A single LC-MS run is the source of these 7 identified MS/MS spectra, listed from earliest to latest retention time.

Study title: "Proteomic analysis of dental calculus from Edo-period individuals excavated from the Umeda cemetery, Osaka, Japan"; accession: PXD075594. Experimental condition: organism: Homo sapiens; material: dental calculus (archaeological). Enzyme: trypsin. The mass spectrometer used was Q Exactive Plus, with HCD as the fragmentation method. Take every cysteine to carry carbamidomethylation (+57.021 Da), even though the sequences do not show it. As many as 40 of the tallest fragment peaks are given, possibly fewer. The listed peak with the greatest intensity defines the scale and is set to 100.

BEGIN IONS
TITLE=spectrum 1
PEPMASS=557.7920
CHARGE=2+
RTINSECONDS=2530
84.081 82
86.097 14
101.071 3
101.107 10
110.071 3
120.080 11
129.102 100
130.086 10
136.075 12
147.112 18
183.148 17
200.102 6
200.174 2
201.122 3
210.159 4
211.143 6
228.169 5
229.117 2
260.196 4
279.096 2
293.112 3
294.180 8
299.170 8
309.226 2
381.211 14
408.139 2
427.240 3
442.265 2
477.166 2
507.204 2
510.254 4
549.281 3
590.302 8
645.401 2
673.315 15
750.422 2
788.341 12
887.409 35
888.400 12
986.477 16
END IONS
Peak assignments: 147.112 y1, 294.180 y2, 381.211 y3, 510.254 y4, 673.315 y5, 788.341 y6, 887.409 y7, 986.477 y8, 228.169 b2, 442.265 b4, 129.102 y1-H2O, 130.086 y1-NH3, 210.159 b2-H2O, 211.143 b2-NH3, 309.226 b3-H2O, 101.107 a1, 200.174 a2, 549.281 precursor-NH3++, 279.096 int DY, 293.112 int YE, 408.139 int DYE, 507.204 int VDYE, 84.081 immonium K-NH3, 120.080 immonium F, 136.075 immonium Y
Ranked matches:
- KVVDYESFK | 99%
Elemental formula: C52H79N11O16 | Error: -1.1 ppm | Observed mass: 1113.569 Da | Residues the ladder does not order: none

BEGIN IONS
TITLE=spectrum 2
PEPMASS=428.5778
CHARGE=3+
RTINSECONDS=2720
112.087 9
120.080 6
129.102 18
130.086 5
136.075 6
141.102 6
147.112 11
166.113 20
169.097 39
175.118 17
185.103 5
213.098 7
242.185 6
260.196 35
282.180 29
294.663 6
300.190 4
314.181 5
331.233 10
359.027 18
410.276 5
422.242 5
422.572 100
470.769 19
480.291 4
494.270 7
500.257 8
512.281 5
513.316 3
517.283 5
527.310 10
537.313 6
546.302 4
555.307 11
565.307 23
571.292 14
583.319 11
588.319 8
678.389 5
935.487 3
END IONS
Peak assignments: 175.118 y1, 166.113 y2++, 588.319 y4, 294.663 y4++, 583.319 b5, 555.307 b9++, 571.292 y4-NH3, 565.307 b5-H2O, 678.389 b6-H2O, 935.487 b8-H2O, 546.302 b9-H2O++, 422.572 precursor-H2O+++, 112.087 immonium R-NH3
Ranked matches:
- SLREPLQERR | 90%
Elemental formula: C53H94N20O17 | Error: +0.8 ppm | Observed mass: 1282.712 Da | Residues the ladder does not order: S1-P5, Q7-E8

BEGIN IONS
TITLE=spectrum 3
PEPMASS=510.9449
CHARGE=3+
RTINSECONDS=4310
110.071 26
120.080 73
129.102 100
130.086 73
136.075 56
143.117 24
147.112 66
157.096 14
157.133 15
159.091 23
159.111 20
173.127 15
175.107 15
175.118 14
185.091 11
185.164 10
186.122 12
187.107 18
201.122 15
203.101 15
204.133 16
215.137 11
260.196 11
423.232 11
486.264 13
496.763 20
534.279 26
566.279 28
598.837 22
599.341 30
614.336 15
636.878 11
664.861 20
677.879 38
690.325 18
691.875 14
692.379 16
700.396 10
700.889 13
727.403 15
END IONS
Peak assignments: 147.112 y1, 204.133 y2, 614.336 y10++, 664.861 y11++, 203.101 b2, 129.102 y1-H2O, 130.086 y1-NH3, 186.122 y2-H2O, 187.107 y2-NH3, 185.091 b2-H2O, 175.107 a2, 120.080 immonium F, 136.075 immonium Y
Ranked matches:
- TTTTERILFYTGK | 90%
Elemental formula: C69H111N17O22 | Error: +2.6 ppm | Observed mass: 1529.813 Da | Residues the ladder does not order: T4-T11

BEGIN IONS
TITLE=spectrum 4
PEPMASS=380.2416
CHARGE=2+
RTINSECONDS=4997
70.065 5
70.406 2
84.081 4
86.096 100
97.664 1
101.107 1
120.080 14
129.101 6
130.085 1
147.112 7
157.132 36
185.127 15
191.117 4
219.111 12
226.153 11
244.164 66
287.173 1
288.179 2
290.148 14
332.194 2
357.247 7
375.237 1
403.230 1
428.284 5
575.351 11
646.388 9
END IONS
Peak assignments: 147.112 y1, 244.164 y2, 357.247 y3, 428.284 y4, 575.351 y5, 288.179 y5++, 646.388 y6, 185.127 b2, 332.194 b3, 403.230 b4, 129.101 y1-H2O, 130.085 y1-NH3, 226.153 y2-H2O, 157.132 a2, 375.237 a4, 191.117 int AF-CO, 219.111 int AF, 290.148 int AFA, 70.065 immonium P, 84.081 immonium K-NH3, 86.096 immonium L/I, 101.107 immonium K, 120.080 immonium F
Ranked matches:
- LAFALPK | 99%
Elemental formula: C38H62N8O8 | Error: -0.5 ppm | Observed mass: 758.469 Da | Residues the ladder does not order: none

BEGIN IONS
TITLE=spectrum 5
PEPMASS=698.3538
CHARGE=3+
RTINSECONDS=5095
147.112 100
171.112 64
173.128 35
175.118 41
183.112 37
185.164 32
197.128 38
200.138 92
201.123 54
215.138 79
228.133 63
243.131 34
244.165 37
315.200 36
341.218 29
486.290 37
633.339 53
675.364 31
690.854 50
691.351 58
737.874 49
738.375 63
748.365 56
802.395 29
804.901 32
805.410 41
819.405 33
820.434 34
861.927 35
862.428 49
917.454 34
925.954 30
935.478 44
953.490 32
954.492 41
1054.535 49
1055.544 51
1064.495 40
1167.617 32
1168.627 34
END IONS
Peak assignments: 147.112 y1, 244.165 y2, 1064.495 y9, 737.874 y13++, 819.405 y14++, 171.112 b2, 228.133 b3, 200.138 a3, 738.375 y13++ isotope
Ranked matches:
- AVGDLYPVTIGLHTDHCPK | 90%
- IEQNLDDAAVYAGRSAFPR | 10%
Elemental formula: C93H145N25O28S | Error: -0.8 ppm | Observed mass: 2092.040 Da | Residues the ladder does not order: A1-V2, D4-L5, P7-I10, G11-C17

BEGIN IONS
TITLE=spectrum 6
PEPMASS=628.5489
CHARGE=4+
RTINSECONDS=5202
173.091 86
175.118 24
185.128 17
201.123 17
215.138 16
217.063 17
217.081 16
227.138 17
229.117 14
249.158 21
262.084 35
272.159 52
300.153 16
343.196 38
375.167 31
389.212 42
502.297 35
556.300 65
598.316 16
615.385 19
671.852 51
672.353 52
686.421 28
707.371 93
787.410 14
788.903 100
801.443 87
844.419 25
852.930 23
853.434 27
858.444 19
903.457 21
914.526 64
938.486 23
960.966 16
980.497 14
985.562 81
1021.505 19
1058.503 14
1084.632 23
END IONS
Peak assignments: 175.118 y1, 556.300 y4, 938.486 y8, 598.316 y10++, 671.852 y11++, 707.371 y12++, 788.903 y13++, 852.930 y14++, 903.457 y15++, 960.966 y16++, 262.084 b2, 375.167 b3, 844.419 y14-NH3++, 672.353 y11++ isotope, 853.434 y14++ isotope
Ranked matches:
- M[Oxidation]NIDTDTQYAFTRPVADHMLR | 99%
Elemental formula: C107H167N31O35S2 | Error: -0.7 ppm | Observed mass: 2510.166 Da | Residues the ladder does not order: M1-N2, D4-T5, T12-R13, P14-D17, H18-L20

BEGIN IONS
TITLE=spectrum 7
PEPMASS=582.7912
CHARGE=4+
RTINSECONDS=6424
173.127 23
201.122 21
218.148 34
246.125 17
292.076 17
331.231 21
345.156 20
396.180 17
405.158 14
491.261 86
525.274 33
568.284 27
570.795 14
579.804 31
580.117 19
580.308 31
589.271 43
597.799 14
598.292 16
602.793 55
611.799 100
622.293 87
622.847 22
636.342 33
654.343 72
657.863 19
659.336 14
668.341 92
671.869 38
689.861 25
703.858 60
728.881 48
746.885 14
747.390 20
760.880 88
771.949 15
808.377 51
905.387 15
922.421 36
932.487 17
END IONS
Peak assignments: 218.148 y2, 331.231 y3, 491.261 y4, 808.377 y6, 922.421 y7, 589.271 b5, 568.284 b10++, 611.799 b11++, 668.341 b12++, 703.858 b13++, 760.880 b14++, 201.122 y2-NH3, 905.387 y7-NH3, 525.274 b5-CH4SO, 396.180 b7-H2O++, 602.793 b11-H2O++, 659.336 b12-H2O++, 292.076 int MC, 345.156 int CLA, 405.158 int MCL
Ranked matches:
- RLGM[Oxidation]DGYRGISLANWMCLAK | 99%
Elemental formula: C100H162N30O28S3 | Error: +0.9 ppm | Observed mass: 2327.136 Da | Residues the ladder does not order: R1-D5, G6-I10, W15-M16, A19-K20